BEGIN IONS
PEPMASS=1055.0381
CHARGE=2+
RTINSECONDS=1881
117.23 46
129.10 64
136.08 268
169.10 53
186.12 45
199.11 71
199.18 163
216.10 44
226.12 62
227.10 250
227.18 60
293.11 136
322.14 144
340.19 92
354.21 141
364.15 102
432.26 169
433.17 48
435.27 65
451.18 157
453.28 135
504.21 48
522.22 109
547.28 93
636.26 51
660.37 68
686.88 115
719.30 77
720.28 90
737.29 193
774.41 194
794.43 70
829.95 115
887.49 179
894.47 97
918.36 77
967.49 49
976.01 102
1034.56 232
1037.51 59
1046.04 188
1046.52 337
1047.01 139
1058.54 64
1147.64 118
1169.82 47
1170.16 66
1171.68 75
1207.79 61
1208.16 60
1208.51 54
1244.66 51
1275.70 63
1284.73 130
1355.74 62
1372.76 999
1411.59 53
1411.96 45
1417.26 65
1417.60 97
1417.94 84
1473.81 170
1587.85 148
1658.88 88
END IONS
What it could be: {"SAYEANTPQLFLNIDREK": 0.99}
Mods: none; Molecular formula: C93H145N25O31; Matched intensity: 65%; Cleavages seen: 14 of 17; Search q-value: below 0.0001; Protein match: Transporter, hydrophobe/amphiphile efflux-1 (HAE1) family (Amuc_2030, B2UP69); Taxon: Akkermansia muciniphila; Measured neutral mass: 2108.062 Da; Residues the ladder does not order: S1-A2, R16-K18
Marked peaks: 1372.76 [y11], 1046.52 [prec-NH3++], 136.08 [Y immonium], 1034.56 [y8], 774.41 [y6], 887.49 [y7], 1473.81 [y12], 432.26 [y3], 451.18 [b4], 1587.85 [y13], 322.14 [b3], 293.11 [int YE], 1147.64 [y9], 829.95 [y14++], 686.88 [y11++], 522.22 [b5], 364.15 [int AYE], 976.01 [y16++], 894.47 [y15++], 547.28 [y4], 720.28 [b7-NH3], 1658.88 [y14], 719.30 [b7-H2O], 199.11 [int TP], 794.43 [y13++], 660.37 [y5], 129.10 [y1-H2O], 1275.70 [y10], 226.12 [int PQ], 1355.74 [y11-NH3], 636.26 [b6], 967.49 [y16-NH3++], 433.17 [b4-H2O], 504.21 [b5-H2O], 216.10 [int NT]

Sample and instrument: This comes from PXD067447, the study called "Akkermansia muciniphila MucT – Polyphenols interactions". The biological source of the sample is Akkermansia muciniphila ATCC BAA-835. Experimental condition: strain: MucT (ATCC BAA-835); material: cells; medium: basal medium; treatment: vehicle control; time: 21 h. The protease here was trypsin. Which instrument and fragmentation? Orbitrap Exploris 480 and HCD.